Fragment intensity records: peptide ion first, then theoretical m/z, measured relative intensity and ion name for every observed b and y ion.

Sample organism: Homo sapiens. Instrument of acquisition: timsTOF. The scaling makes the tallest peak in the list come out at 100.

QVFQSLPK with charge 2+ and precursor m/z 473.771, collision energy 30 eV
  244.166(70%) <y2>
  357.250(32%) <y3>
  375.203(38%) <b3>
  444.282(100%) <y4>
  572.340(59%) <y5>
  590.293(50%) <b5>
  719.409(92%) <y6>
  800.430(46%) <b7>
  818.477(13%) <y7>

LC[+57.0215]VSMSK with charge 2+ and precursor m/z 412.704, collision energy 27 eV
  365.185(100%) <y3>
  452.217(72%) <y4>
  460.222(56%) <b4>
  551.286(52%) <y5>
  711.316(50%) <y6>

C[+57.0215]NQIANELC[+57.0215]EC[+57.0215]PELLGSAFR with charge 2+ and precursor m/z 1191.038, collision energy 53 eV
  275.081(74%) <b2>
  322.187(69%) <y2>
  403.139(100%) <b3>
  480.257(75%) <y4>
  516.224(60%) <b4>
  537.278(53%) <y5>
  587.261(77%) <b5>
  650.362(78%) <y6>
  830.346(80%) <b7>
  989.541(60%) <y9>
  1149.572(31%) <y10>
  1232.503(15%) <b10>

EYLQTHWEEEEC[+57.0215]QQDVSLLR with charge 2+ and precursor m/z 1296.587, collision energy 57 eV
  401.287(80%) <y3>
  488.319(69%) <y4>
  587.388(70%) <y5>
  635.304(27%) <b5>
  772.362(92%) <b6>
  958.532(100%) <y8>

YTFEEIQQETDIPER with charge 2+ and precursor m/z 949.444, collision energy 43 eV
  401.214(100%) <y3>
  514.298(68%) <y4>
  541.229(37%) <b4>
  629.325(32%) <y5>
  670.272(56%) <b5>
  730.373(39%) <y6>
  783.356(65%) <b6>
  859.416(12%) <y7>
  911.415(23%) <b7>
  987.474(37%) <y8>
  1115.533(19%) <y9>
  1168.516(5%) <b9>
  1228.617(46%) <y10>
  1269.563(42%) <b10>
  1357.659(12%) <y11>
  1384.590(29%) <b11>
  1497.674(11%) <b12>

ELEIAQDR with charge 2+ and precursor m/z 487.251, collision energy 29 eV
  243.134(31%) <b2>
  290.146(62%) <y2>
  372.177(72%) <b3>
  418.204(42%) <y3>
  489.242(63%) <y4>
  602.326(100%) <y5>
  731.368(64%) <y6>
  844.452(14%) <y7>

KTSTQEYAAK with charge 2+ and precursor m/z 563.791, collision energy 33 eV
  418.230(41%) <b4>
  452.250(100%) <y4>
  675.331(72%) <b6>
  709.352(43%) <y6>
  838.394(9%) <b7>
  909.431(56%) <b8>
  980.468(36%) <b9>
  998.479(72%) <y9>

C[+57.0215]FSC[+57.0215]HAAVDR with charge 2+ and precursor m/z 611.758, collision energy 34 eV
  308.106(93%) <b2>
  389.214(67%) <y3>
  395.138(33%) <b3>
  460.251(78%) <y4>
  531.289(59%) <y5>
  668.347(9%) <y6>
  692.228(98%) <b5>
  828.378(58%) <y7>
  915.410(100%) <y8>
  1062.479(34%) <y9>

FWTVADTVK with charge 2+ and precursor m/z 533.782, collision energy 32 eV
  334.155(94%) <b2>
  347.229(22%) <y3>
  462.256(39%) <y4>
  533.293(8%) <y5>
  534.271(40%) <b4>
  632.361(68%) <y6>
  733.409(100%) <y7>
  919.488(63%) <y8>

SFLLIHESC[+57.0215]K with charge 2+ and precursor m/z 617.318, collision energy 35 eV
  307.143(85%) <y2>
  348.192(100%) <b3>
  394.175(48%) <y3>
  461.276(39%) <b4>
  523.218(59%) <y4>
  574.360(83%) <b5>
  660.277(55%) <y5>
  711.419(52%) <b6>
  773.361(96%) <y6>
  840.461(53%) <b7>
  886.445(63%) <y7>
  927.493(82%) <b8>
  999.529(11%) <y8>